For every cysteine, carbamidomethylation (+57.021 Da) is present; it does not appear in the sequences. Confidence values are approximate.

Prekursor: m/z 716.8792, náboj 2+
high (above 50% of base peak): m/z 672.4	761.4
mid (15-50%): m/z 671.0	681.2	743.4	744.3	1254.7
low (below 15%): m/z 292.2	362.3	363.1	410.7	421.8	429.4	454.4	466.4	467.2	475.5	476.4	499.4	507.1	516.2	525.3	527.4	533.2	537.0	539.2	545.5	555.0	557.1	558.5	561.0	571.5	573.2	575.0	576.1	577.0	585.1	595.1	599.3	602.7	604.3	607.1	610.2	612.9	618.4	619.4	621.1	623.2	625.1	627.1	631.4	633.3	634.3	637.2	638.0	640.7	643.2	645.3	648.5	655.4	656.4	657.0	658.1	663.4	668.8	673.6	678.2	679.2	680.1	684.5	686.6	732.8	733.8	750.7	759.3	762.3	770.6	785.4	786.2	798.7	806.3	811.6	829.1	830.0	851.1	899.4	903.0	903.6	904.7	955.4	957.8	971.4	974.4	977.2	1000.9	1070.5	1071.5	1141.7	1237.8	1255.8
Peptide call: EASFVNIPVIALC
Reliability: confident, 99%
Formula: C65H105N15O19S
Calculated monoisotopic mass: 1431.7432 Da
Backbone bonds with an ion: 7 of 12
Measured neutral mass: 1431.744 Da
Fragment ions: 292.2 (y2); 363.1 (y3); 476.4 (y4); 516.2 (b5-H2O); 672.4 (y6); 743.4 (b7-H2O); 744.3 (b7-NH3); 761.4 (b7); 762.3 (b7 13C); 785.4 (y7); 786.2 (y7 13C); 899.4 (y8); 1070.5 (b10); 1071.5 (b10 13C); 1141.7 (b11); 1237.8 (b12-NH3); 1254.7 (b12); 1255.8 (b12 13C)

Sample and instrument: Organism: Schizosaccharomyces pombe OY26. Conditions of this sample: strain: oy26; material: whole cell lysate; extract: in-gel digest with AspN. Proteolysis was carried out with Asp-N. The measurements used LTQ Orbitrap Elite as the mass spectrometer and CID for fragmentation. Fragment m/z values are accurate only to about 0.5.